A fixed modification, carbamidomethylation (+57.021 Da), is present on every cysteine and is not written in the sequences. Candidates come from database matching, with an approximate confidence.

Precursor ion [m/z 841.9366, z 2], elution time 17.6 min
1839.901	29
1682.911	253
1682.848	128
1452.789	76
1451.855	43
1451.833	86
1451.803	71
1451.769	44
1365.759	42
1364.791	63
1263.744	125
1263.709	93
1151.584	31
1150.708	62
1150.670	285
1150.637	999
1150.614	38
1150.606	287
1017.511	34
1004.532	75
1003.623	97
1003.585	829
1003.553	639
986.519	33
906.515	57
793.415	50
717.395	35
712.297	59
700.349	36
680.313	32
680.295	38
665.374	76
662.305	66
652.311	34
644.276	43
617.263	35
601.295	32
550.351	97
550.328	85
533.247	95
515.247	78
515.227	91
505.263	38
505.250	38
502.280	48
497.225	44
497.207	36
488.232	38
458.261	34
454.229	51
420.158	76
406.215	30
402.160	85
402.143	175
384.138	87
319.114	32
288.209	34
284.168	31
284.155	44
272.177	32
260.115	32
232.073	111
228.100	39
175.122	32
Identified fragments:
- y1, 175.12
- y4, 550.33
- y5, 665.37
- y6, 793.42
- y7, 906.52
- y8, 1003.55
- y8(2+), 502.28
- y9, 1150.61
- y10, 1263.71
- y12, 1451.80
- b2, 232.07
- b4, 420.16
- b5, 533.25
- b6, 680.31
- y8-17, 986.52
- y12-18(2+), 717.40
- b4-18, 402.14
- b5-18, 515.23
- b6-18, 662.31
- a6, 652.31
- internal PLQD, 454.23
Peptide: ACSTIFPLQDVYIR
Certainty: 99%
PTMs: only the fixed ones | Chemical formula: C76H119N19O22S | Error: +5.3 ppm | Share of listed intensity explained: 30% | Bond coverage: 9 of 13 | Taxon: Strongyloides stercoralis | Observed mass: 1681.859 Da | Order not fixed by the main ion series: A1-C2, S3-T4, V11-I13

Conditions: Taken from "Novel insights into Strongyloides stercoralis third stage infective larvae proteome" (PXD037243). The sample was prepared from Strongyloides stercoralis. Sample conditions: material: infective third-stage larvae (iL3); time: 3 days agar plate culture; extract: RapiGest SF in TEAB lysate, tryptic digest. Enzyme used for proteolysis: trypsin. Data acquired on TripleTOF 5600.